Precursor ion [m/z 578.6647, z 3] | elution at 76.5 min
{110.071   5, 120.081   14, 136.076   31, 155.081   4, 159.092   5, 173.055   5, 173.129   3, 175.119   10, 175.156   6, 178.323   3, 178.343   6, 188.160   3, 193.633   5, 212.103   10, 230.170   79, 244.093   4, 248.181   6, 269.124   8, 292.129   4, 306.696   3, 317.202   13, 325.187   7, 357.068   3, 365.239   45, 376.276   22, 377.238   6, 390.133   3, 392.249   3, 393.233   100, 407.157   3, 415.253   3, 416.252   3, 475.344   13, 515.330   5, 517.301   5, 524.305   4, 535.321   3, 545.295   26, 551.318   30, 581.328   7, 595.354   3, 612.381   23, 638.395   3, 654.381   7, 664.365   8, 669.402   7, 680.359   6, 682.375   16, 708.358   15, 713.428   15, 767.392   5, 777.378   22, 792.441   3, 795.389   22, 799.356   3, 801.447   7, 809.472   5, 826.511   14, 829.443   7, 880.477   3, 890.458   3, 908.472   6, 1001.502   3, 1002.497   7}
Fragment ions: 136.076 = imm(Y), 175.119 = y1+, 230.170 = intact tag, 306.696 = y5++, 317.202 = b1+, 325.187 = internal PNI, 415.253 = internal SIIT, 515.330 = y4+, 517.301 = a3+, 545.295 = b3+, 595.354 = y10++, 612.381 = y5+, 680.359 = a4+, 708.358 = b4+, 713.428 = y6+, 767.392 = a5+, 777.378 = b5-H2O+, 795.389 = b5+, 826.511 = y7+, 880.477 = a6+, 890.458 = b6-H2O+, 908.472 = b6+
Peptide: (+229.16)-SPMYSIITPNILR [99%]
Molecular formula: C76[13C]4H133N18[15N]O21S
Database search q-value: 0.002
Protein match: Complement C3 (C3, P01024)
Position in protein: 23-35
Neutral mass: 1732.972 Da

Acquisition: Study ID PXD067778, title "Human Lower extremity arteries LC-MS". The sample was taken from Homo sapiens. Experimental condition: material: lower extremity artery. The peptides come from proteins digested with trypsin. Setup: TripleTOF 5600, HCD.